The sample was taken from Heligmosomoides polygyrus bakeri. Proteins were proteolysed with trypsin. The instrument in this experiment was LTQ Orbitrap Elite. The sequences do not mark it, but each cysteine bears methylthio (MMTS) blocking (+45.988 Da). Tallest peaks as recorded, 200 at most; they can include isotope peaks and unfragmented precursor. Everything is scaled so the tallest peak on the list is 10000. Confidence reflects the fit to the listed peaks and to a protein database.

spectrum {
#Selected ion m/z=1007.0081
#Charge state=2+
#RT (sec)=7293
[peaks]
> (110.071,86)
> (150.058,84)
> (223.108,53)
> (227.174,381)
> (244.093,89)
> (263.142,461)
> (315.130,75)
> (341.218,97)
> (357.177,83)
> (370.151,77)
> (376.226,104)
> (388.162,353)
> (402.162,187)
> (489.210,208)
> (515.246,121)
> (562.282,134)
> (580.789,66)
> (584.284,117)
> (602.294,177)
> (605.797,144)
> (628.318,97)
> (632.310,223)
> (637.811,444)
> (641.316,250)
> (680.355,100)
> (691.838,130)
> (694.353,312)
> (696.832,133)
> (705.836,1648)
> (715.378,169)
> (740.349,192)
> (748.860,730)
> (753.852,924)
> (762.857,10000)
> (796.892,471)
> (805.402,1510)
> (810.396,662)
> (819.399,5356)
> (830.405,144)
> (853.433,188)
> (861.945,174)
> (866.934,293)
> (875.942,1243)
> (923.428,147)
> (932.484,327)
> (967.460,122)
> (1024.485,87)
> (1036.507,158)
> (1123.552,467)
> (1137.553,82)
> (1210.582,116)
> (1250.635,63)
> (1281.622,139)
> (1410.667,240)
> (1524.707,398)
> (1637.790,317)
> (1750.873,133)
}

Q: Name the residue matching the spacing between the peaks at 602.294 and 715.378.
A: Between the peaks lies a gap of 113.084, matching leucine or isoleucine (L/I), for which the residue mass is 113.084.

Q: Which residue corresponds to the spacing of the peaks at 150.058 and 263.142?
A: The gap is 113.084, which matches leucine or isoleucine (L/I), residue mass 113.084.

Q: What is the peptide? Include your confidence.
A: {"SYHTLIDHGVSAENIILM": 0.99}

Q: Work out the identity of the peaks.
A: {"110.07": "immonium H", "150.06": "y1", "223.11": "a2", "227.17": "LI internal", "244.09": "EN internal", "263.14": "y2", "315.13": "AEN internal", "341.22": "NII internal", "357.18": "ENI internal", "370.15": "b3-H2O", "376.23": "y3", "388.16": "b3", "402.16": "SAEN internal", "489.21": "b4", "562.28": "b10^2", "584.28": "b5-H2O", "602.29": "b5", "605.80": "b11^2", "632.31": "b12-H2O^2", "641.32": "b12^2", "696.83": "b13-H2O^2", "705.84": "b13^2", "715.38": "b6", "753.85": "b14-H2O^2", "762.86": "b14^2", "810.40": "b15-H2O^2", "819.40": "b15^2", "830.41": "b7", "866.93": "b16-H2O^2", "875.94": "b16^2", "932.48": "b17^2", "967.46": "b8", "1024.49": "b9", "1123.55": "b10", "1210.58": "b11", "1281.62": "b12", "1410.67": "b13", "1524.71": "b14", "1637.79": "b15", "1750.87": "b16"}